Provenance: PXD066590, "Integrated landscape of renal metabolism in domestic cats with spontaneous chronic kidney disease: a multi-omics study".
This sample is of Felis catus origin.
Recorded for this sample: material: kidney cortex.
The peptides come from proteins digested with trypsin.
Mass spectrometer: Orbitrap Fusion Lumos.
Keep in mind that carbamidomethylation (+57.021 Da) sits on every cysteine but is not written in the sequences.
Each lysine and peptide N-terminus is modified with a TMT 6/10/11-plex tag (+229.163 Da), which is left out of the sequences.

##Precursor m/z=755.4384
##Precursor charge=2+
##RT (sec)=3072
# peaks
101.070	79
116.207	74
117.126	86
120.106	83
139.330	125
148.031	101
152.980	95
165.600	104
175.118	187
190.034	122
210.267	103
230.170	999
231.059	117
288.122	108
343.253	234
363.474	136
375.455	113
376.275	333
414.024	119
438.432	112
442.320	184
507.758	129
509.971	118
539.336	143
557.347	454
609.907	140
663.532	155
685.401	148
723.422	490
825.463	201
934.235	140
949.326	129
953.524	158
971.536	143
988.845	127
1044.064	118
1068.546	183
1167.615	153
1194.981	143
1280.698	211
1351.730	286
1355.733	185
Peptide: LVDQTGQYK, probability 99%
PTMs: only the fixed ones
Molecular formula: C62[13C]8H114N14[15N]2O20
Theoretical neutral mass: 1508.8604 Da
Precursor error: +1.2 ppm
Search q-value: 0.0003
Neutral mass: 1508.862 Da
Stretches of unproven order: T5-Q7
Peak labels: 101.070 is imm(Q) | 230.170 is tag ion | 343.253 is b(1) | 376.275 is y(1) | 442.320 is b(2) | 539.336 is y(2) | 557.347 is b(3) | 685.401 is b(4) | 825.463 is y(5) | 953.524 is y(6) | 971.536 is b(7) | 1068.546 is y(7) | 1167.615 is y(8)